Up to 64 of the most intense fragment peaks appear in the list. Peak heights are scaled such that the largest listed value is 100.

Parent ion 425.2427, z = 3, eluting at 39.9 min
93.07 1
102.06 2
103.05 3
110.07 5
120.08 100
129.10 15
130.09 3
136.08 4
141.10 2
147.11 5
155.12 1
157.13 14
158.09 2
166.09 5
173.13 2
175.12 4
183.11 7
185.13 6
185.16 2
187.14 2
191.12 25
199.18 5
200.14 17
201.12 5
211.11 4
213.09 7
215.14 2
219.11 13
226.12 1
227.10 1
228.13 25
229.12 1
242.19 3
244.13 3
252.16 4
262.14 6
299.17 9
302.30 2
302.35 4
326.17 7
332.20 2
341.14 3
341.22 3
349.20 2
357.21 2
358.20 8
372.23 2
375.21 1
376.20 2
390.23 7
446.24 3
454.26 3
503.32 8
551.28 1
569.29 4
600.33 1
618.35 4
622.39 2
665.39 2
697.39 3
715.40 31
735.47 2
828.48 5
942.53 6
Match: FAINLPDIKDK
Estimated confidence: 0.99
Other possibilities: none close
Elemental formula: C59H96N14O17
Mass error: -1.2 ppm
Intensity explained: 83%
Bonds covered: 9 of 10
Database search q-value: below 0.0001
Source protein: Superfamily II DNA and RNA helicase/ p47/ ATP-dependent (QR46_4623, A0A132NMU3)
Residues: 358-368
Explained peaks: Imm-F at 120.08, y1-H2O at 129.10, y1-NH3 at 130.09, y1 at 147.11, int AI-CO at 157.13, int AI at 185.13, a2 at 191.12, int IN-CO at 200.14, int DI-CO at 201.12, int PD at 213.09, b2 at 219.11, int IN at 228.13, int DI at 229.12, int IK at 242.19, y2-H2O at 244.13, y4²⁺ at 252.16, y2 at 262.14, int AIN at 299.17, int LPD at 326.17, b3 at 332.20, int INL at 341.22, y6-H2O²⁺ at 349.20, int DIK at 357.21, y6²⁺ at 358.20, y3-H2O at 372.23, y3 at 390.23, b4 at 446.24, int PDIK at 454.26, y4 at 503.32, int PDIKD at 569.29, y5-H2O at 600.33, y5 at 618.35, y6-H2O at 697.39, y6 at 715.40, y7 at 828.48, y8 at 942.53

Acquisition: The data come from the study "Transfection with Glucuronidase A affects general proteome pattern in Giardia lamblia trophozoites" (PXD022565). The sample analysed here came from Giardia duodenalis assemblage B. Recorded for this sample: strain: WBC6; material: trophozoites; genotype: wild type (untransfected); medium: modified TYI-S-33. The protease here was trypsin. Instrument: Q Exactive HF, HCD.